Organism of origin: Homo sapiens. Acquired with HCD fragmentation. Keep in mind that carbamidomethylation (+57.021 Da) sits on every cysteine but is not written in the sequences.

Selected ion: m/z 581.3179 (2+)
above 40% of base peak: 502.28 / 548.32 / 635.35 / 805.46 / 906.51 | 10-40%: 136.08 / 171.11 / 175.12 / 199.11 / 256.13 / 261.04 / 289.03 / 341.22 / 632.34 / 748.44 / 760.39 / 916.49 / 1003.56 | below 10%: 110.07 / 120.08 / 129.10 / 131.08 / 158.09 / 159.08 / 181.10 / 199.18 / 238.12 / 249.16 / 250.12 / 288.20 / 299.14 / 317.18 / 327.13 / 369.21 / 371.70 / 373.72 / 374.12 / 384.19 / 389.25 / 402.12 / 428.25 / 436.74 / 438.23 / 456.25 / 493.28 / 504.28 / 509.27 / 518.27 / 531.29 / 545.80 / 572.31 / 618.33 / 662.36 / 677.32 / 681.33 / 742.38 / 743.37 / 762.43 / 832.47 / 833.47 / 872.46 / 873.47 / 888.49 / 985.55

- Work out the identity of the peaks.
  175.12 [y1 +R], 288.20 [y2 +L], 548.32 [y4 +PY], 635.35 [y5 +S], 748.44 [y6 +L], 805.46 [y7 +G], 906.51 [y8 +T], 1003.56 [y9 +P], 502.28 [y9²⁺], 545.80 [y10²⁺ +S], 159.08 [b2 +AS], 256.13 [b3 +P], 158.09 [y1-NH3], 531.29 [y4-NH3], 618.33 [y5-NH3], 888.49 [y8-H2O], 985.55 [y9-H2O], 493.28 [y9-H2O²⁺], 238.12 [b3-H2O], 509.27 [b6-H2O], 131.08 [a2], 572.31 [prec-H2O²⁺], 171.11 [internal GL], 181.10 [internal PT-H2O], 199.11 [internal PT], 369.21 [internal PTGL], 456.25 [internal PTGLS], 136.08 [immonium Y]

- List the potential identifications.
  ASPTGLSPYLR
Est. probability: 99%

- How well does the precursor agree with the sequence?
  The theoretical value, m/z 581.3168, yields a relative error of +2.0 ppm.